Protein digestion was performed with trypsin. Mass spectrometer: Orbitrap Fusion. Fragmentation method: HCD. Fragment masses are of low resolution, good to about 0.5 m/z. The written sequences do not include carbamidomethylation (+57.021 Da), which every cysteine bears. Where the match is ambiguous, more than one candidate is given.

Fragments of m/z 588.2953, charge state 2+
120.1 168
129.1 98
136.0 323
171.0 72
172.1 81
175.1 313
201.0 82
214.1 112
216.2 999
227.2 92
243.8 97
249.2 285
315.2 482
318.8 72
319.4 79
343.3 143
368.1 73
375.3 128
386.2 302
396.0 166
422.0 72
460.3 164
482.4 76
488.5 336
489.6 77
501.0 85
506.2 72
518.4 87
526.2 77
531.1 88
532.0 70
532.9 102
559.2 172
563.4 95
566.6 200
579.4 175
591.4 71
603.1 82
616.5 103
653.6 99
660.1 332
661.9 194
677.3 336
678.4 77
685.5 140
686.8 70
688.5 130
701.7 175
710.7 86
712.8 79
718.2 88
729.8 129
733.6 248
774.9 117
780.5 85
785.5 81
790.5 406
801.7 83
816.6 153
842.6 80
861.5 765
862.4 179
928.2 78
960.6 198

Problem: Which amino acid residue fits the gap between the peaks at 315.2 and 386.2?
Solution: The peaks are 71.0 apart, matching alanine (A) with residue mass 71.0.

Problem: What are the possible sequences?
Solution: TNVALNCIDR, probability 0.99

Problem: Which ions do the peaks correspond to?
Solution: y(1) (175.1), b(2) (216.2), b(3) (315.2), b(4) (386.2), y(6)²⁺ (396.0), b(5)-NH3 (482.4), y(4) (563.4), p-H2O²⁺ (579.4), y(5) (677.3), y(5) M+1 (678.4), y(6) (790.5), y(7) (861.5), y(7) M+1 (862.4), y(8) (960.6)

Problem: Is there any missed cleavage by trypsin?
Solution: There are none.

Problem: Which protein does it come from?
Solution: Acetyl-coenzyme A synthetase (acsA, A9W5V0), residues 74 to 83.